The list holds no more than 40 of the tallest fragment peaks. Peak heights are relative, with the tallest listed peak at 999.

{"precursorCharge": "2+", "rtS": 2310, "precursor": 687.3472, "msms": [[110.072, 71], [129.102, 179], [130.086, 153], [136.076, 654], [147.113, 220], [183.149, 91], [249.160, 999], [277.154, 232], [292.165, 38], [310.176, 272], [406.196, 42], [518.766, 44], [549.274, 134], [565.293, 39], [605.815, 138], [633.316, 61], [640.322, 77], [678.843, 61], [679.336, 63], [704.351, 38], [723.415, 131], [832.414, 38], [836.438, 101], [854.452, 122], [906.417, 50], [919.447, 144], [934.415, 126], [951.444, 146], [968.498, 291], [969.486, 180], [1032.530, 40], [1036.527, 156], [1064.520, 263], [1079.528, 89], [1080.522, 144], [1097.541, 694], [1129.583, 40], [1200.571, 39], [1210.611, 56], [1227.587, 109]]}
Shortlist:
1) YIENMSRGIYK (prob. 0.99)
Modifications: none | Formula: C61H96N16O18S | Theoretical neutral mass: 1372.6809 Da | Bonds covered: 7 of 10 | From protein: PHD finger protein 6 (PHF6, Q8IWS0) | Protein positions: 313-323 | Neutral mass: 1372.680 Da | Order not fixed by the main ion series: S6-I9
Peaks accounted for:
- 129.102: y1-H2O+
- 130.086: y1-NH3+
- 136.076: imm(Y)
- 147.113: y1+
- 249.160: a2+
- 277.154: b2+
- 292.165: y2-H2O+
- 310.176: y2+
- 406.196: b3+
- 549.274: y9++
- 605.815: y10++
- 723.415: y6+
- 836.438: y7-H2O+
- 854.452: y7+
- 934.415: b8-NH3+
- 968.498: y8+
- 1036.527: a9+
- 1064.520: b9+
- 1079.528: y9-H2O+
- 1080.522: y9-NH3+
- 1097.541: y9+
- 1227.587: b10+

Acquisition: Sample from Homo sapiens. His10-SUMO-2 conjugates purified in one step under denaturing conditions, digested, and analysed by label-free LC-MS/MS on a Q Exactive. Sample details: strain: U2OS; treatment: untreated; time: 0 h; extract: His10-SUMO-2 conjugate purification (denaturing). Digest: trypsin. Fragment ions were generated by HCD.